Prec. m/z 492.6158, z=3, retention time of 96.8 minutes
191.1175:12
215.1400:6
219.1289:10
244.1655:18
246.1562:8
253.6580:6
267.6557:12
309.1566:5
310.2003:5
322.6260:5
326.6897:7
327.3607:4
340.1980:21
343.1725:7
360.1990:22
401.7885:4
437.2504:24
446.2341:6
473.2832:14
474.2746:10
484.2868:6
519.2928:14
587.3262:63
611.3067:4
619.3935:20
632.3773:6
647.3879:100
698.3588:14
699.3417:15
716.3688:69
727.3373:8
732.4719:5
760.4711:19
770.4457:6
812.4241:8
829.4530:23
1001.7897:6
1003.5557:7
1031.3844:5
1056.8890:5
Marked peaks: 219.1289 is b5++ | 246.1562 is y2 | 267.6557 is b6++ | 309.1566 is internal-PGGP | 340.1980 is b4 | 343.1725 is y3-NH3 | 360.1990 is y3 | 437.2504 is b5 | 473.2832 is y4 | 519.2928 is internal-PGGPPL | 587.3262 is y5 | 619.3935 is a7 | 647.3879 is b7 | 698.3588 is y6-H2O | 699.3417 is y6-NH3 | 716.3688 is y6 | 732.4719 is a8 | 760.4711 is b8 | 812.4241 is y7-NH3 | 829.4530 is y7 | 1003.5557 is b10
Matches:
  KPGGPPLIENLNAR (0.99)
PTMs: none; Formula: C65H110N20O19; Theoretical neutral mass: 1474.8256 Da; Backbone bonds with an ion: 9 of 13; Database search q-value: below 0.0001; From protein: Dicarboxylate transport domain-containing protein (CT1721, Q8KBR3); Taxon: Chlorobaculum tepidum; Measured neutral mass: 1474.826 Da; Residues the ladder does not order: K1-G4, A13-R14

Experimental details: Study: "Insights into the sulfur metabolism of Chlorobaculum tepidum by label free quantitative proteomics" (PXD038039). The material is from Chlorobaculum tepidum TLS. The sample: material: whole cell lysate; time: 40 hours post incubation. The proteins were cleaved with trypsin. MS/MS fragmentation: HCD.